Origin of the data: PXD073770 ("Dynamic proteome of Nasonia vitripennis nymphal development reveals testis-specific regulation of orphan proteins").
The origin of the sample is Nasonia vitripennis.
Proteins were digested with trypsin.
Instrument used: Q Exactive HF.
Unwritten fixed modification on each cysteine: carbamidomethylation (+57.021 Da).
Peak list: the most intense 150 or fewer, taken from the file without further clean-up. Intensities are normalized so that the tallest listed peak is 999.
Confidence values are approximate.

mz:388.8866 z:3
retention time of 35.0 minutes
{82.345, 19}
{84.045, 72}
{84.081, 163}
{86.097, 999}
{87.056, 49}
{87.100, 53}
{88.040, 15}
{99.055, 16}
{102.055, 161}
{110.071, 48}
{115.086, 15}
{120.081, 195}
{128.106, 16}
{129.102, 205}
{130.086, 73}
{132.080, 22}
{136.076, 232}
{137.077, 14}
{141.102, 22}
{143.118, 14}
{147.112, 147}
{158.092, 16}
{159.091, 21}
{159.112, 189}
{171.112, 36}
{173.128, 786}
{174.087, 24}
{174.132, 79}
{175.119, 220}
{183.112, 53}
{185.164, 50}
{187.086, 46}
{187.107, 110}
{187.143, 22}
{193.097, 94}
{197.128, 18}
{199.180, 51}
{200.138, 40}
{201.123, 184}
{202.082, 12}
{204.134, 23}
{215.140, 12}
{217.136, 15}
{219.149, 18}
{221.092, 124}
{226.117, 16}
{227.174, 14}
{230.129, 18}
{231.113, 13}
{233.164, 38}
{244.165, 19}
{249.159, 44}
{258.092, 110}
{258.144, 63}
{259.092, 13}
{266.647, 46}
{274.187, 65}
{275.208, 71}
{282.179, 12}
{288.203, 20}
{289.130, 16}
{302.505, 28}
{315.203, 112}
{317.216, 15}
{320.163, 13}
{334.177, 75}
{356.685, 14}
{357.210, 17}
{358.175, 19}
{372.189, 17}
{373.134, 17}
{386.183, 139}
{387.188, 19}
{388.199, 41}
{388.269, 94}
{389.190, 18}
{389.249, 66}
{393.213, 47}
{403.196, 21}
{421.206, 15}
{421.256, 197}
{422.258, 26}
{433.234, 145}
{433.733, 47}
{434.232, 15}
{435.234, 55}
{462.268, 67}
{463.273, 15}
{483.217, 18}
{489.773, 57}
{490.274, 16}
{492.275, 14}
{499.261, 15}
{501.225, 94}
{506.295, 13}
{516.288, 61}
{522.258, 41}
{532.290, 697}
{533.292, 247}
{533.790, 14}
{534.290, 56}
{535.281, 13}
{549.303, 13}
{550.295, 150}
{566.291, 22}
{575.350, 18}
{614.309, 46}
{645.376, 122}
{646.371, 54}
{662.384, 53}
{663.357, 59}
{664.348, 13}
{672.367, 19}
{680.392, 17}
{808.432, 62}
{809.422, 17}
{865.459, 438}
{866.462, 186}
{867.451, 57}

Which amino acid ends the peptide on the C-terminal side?
Lysine [K].

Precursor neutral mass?
The expression (m/z − 1.00728) × 3 evaluates to 1163.638 Da.

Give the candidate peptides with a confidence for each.
VSIGYLPCKK [0.99]

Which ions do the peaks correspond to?
y1+ +K = 147.112, y2+ +K = 275.208, y3+ +C = 435.234, y4+ +P = 532.290, y4++ = 266.647, y5+ +L = 645.376, y6+ +Y = 808.432, y7+ +G = 865.459, y7++ = 433.234, y8++ +I = 489.773, b2+ +VS = 187.107, b4+ +IG = 357.210, y1-H2O+ = 129.102, y1-NH3+ = 130.086, b3-H2O+ = 282.179, a2+ = 159.112, internal IG-CO = 143.118, internal IG = 171.112, internal SI-CO = 173.128, internal SI-H2O = 183.112, internal GY-CO = 193.097, internal SI = 201.123, internal GY = 221.092, internal SIG = 258.144, internal CK = 289.130, internal IGY = 334.177, internal PCK = 386.183, internal SIGY = 421.206, K-NH3 immonium = 84.081, L/I immonium = 86.097, Y immonium = 136.076, L/I immonium isotope = 87.100, Y immonium isotope = 137.077, internal SI-CO isotope = 174.132, internal PCK isotope = 387.188, y7++ isotope = 433.733, y7++ 2nd isotope = 434.232, y8++ isotope = 490.274, y4+ isotope = 533.292, y4+ 2nd isotope = 534.290, y7+ isotope = 866.462
Apparently also in the isolation window: KNEELEFVR [z=3] - y1+ = 175.119, y2+ = 274.187, b3+ = 372.189, y3+ = 421.256, b4+ = 501.225, y4+ = 550.295, b5+ = 614.309